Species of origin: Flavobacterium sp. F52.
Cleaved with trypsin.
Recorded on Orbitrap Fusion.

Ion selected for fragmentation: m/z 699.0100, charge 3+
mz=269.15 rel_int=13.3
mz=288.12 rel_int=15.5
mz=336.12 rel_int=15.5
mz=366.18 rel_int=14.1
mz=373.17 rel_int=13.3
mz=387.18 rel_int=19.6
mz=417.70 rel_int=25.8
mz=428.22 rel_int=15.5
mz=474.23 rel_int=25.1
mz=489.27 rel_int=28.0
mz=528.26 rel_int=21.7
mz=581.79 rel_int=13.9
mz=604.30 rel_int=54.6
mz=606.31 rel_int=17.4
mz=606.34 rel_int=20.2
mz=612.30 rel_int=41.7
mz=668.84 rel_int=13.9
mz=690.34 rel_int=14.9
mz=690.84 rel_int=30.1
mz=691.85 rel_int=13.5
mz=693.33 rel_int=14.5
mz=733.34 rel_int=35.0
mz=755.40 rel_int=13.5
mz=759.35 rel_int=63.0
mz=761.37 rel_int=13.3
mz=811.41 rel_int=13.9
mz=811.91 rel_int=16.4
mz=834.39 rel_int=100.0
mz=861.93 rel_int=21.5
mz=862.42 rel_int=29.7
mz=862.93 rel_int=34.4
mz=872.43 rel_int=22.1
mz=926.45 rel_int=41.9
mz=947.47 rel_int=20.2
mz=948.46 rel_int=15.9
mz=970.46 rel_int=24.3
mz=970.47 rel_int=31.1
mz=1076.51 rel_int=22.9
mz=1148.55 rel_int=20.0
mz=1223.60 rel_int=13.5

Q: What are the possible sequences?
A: DKETGEVLFEITEDGEKR (secure)

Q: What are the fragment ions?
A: 489.27 [y4] | 604.30 [y5] | 733.34 [y6] | 834.39 [y7] | 417.70 [y7++] | 947.47 [y8] | 1076.51 [y9] | 1223.60 [y10] | 612.30 [y10++] | 668.84 [y11++] | 811.41 [y14++] | 861.93 [y15++] | 926.45 [y16++] | 373.17 [b3] | 759.35 [b7] | 872.43 [b8] | 1148.55 [b10] | 693.33 [prec-NH3+++] | 288.12 [int(ETG)] | 387.18 [int(TGEV)] | 811.91 [y14++ isotope]